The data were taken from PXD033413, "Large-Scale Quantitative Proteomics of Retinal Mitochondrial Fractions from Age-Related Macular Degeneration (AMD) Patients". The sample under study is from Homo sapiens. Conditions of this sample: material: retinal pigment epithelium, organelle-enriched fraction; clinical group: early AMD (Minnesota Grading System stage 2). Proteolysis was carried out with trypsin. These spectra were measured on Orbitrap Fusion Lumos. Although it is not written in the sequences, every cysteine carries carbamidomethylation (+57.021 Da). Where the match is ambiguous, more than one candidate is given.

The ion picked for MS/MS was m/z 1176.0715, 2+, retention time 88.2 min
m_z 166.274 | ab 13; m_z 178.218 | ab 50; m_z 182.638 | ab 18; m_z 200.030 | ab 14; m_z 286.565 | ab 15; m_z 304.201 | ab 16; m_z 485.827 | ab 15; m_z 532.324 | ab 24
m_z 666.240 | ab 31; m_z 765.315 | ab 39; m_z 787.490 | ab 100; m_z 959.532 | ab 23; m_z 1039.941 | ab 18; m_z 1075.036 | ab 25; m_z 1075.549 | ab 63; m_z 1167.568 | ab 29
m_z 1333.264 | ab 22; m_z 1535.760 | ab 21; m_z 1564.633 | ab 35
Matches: {"SDYYHVLEAANEGDVRPFIR": 0.90}
Calculated monoisotopic mass: 2350.1342 Da; Mass error: -2.4 ppm; Explained intensity: 53%; Bonds covered: 6 of 19; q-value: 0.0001; Source protein: Protein adenylyltransferase FICD (FICD, Q9BVA6); Residues: 397-416; Protein's organism: Homo sapiens; Observed mass: 2350.128 Da; Order not shown by the fragments: S1-D2, Y3-H5, L7-E12, G13-D14, V15-R16, P17-R20
Fragment annotation: 532.324: y4 | 787.490: y6 | 959.532: y8 | 1075.036: y18++ | 666.240: b5 | 765.315: b6 | 1564.633: b14 | 1167.568: p-NH3++